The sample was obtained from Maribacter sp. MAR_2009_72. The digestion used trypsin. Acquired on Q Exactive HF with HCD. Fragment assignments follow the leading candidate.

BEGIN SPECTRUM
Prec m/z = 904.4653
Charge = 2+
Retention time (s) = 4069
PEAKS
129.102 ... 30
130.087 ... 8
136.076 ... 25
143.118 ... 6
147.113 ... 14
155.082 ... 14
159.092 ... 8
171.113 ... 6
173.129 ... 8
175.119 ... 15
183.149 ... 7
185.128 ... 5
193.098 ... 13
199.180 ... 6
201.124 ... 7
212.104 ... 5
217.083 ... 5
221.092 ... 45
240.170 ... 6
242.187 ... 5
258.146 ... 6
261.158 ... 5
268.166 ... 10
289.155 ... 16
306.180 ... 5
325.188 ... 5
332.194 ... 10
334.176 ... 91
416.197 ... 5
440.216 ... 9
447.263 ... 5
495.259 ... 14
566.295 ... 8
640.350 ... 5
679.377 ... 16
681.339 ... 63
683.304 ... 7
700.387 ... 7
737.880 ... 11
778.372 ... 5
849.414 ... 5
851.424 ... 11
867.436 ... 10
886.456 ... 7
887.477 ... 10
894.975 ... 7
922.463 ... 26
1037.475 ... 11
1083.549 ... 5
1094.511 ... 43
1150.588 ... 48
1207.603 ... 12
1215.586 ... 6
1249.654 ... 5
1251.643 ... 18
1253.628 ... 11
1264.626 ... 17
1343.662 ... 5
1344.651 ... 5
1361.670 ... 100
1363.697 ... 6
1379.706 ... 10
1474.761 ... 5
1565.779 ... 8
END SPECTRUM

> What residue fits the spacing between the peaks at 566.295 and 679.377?
The step is 113.082; leucine or isoleucine (L/I) has residue mass 113.084 and matches it.

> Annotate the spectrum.
147.113 (y1) | 332.194 (y3) | 495.259 (y4) | 566.295 (y5) | 679.377 (y6) | 851.424 (y8) | 922.463 (y9) | 1094.511 (y11) | 1207.603 (y12) | 1264.626 (y13) | 1361.670 (y14) | 681.339 (y14(2+)) | 1474.761 (y15) | 737.880 (y15(2+)) | 221.092 (b2) | 334.176 (b3) | 447.263 (b4) | 886.456 (b9) | 129.102 (y1-18) | 130.087 (y1-17) | 258.146 (y2-17) | 1343.662 (y14-18) | 1344.651 (y14-17) | 867.436 (y17-17(2+)) | 193.098 (a2) | 306.180 (a3) | 143.118 (int. GI-28) | 155.082 (int. PG) | 171.113 (int. GI) | 185.128 (int. LA) | 268.166 (int. IPG) | 325.188 (int. PGIG) | 440.216 (int. PGIGD) | 136.076 (imm. Y)

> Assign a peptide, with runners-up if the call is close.
1. GYIIPGIGDAGDLAYGQK 99%

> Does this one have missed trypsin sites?
Zero missed sites.

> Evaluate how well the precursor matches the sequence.
The error is +0.5 ppm, given a calculated m/z of 904.4649.

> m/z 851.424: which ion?
m/z 851.424 is y8: the last 8 residues (GDLAYGQK), charge 1+.